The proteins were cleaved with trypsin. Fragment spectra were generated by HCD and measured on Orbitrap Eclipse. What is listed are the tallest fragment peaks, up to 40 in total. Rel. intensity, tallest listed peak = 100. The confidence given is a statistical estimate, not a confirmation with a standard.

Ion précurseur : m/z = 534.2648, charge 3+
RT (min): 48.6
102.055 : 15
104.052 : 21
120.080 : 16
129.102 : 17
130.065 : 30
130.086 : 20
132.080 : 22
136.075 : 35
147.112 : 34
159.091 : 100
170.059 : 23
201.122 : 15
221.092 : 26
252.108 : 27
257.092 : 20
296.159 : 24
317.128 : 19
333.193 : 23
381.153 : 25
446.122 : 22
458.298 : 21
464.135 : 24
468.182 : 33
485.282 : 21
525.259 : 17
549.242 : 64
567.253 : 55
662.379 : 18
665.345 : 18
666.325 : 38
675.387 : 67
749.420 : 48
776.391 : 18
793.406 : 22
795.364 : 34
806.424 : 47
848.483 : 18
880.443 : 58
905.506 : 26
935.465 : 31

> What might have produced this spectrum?
NHESVVEMGQMLVK
Confidence: 0.99

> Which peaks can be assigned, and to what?
675.387 -> y6 | 549.242 -> b5-18 | 567.253 -> b5 | 806.424 -> y7 | 666.325 -> b6 | 147.112 -> y1 | 795.364 -> b7 | 468.182 -> b4 | 935.465 -> y8 | 252.108 -> b2 | 381.153 -> b3 | 104.052 -> imm. M | 130.086 -> y1-17 | 317.128 -> MGQ internal | 129.102 -> y1-18 | 102.055 -> imm. E
Probable co-eluting peptide: YGVSGFPTLK [z=2] - 221.092 -> b2 | 458.298 -> y4 | 749.420 -> y7 | 848.483 -> y8 | 905.506 -> y9